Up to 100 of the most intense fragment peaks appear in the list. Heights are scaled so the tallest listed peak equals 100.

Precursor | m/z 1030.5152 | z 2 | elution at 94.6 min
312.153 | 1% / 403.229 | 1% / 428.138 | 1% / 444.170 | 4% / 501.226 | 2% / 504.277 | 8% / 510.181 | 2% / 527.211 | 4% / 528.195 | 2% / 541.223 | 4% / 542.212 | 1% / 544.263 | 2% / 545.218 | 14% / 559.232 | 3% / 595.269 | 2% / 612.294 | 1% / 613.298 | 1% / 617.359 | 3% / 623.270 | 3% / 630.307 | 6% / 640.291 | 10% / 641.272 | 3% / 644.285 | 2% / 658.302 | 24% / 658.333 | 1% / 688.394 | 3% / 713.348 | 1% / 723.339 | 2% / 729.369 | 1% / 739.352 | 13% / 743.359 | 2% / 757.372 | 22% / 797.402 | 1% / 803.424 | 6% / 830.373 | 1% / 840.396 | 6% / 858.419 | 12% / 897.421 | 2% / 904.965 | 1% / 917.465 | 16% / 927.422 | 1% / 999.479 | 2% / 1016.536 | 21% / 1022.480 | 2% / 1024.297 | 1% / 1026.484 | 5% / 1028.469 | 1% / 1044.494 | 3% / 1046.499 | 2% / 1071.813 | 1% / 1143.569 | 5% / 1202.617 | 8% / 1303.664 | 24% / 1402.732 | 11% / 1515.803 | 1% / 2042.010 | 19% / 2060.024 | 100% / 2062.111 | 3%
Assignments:
mz,ion
403.229,y4
444.170,b4
504.277,y5
527.211,b5-H2O
528.195,b5-NH3
545.218,b5
617.359,y6
630.307,a6
640.291,b6-H2O
641.272,b6-NH3
658.302,b6
688.394,y7
739.352,b7-H2O
757.372,b7
803.424,y8
840.396,b8-H2O
858.419,b8
917.465,y9
1016.536,y10
1026.484,b9-H2O
1044.494,b9
1143.569,b10
1202.617,y11
1303.664,y12
1402.732,y13
1515.803,y14
2060.024,p
Sequences that fit:
- VNDDTIVTWVNDALTQAGK (firm, 99%)
Chemical formula: C89H142N24O32
Calculated mass: 2059.0222 Da
Precursor mass error: -3.1 ppm
Explained intensity: 83%
Bonds covered: 12 of 18
Measured neutral mass: 2059.016 Da
Stretches of unproven order: V1-D4, Q16-K19

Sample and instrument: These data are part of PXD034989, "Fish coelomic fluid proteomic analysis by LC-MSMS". Proteolytic enzyme: trypsin. Note that the instrument was timsTOF Pro.